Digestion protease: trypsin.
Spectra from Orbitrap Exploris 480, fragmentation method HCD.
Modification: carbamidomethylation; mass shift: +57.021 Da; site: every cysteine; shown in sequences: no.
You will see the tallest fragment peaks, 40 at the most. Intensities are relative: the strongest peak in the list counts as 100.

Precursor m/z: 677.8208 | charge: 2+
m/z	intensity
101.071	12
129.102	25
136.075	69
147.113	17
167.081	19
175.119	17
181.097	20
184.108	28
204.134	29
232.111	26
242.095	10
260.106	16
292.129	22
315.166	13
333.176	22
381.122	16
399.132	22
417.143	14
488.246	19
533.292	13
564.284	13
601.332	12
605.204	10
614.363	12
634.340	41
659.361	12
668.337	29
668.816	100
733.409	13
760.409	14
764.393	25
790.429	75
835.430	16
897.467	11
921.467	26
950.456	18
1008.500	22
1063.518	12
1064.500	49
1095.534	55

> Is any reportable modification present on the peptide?
No reportable modification.

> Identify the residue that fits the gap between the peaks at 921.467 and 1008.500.
The residue matching the gap of 87.033 is serine (S), residue mass 87.032.

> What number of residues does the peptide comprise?
It has 13 residues.

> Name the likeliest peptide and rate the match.
QMSSMGVTTVEGK (near certain, 99%)

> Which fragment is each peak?
147.113 y1 | 204.134 y2 | 333.176 y3 | 533.292 y5 | 634.340 y6 | 733.409 y7 | 790.429 y8 | 921.467 y9 | 1008.500 y10 | 1095.534 y11 | 260.106 b2 | 129.102 y1-H2O | 315.166 y3-H2O | 242.095 b2-H2O | 417.143 b4-NH3 | 605.204 b6-NH3 | 101.071 a1 | 232.111 a2 | 668.816 precursor-H2O 2+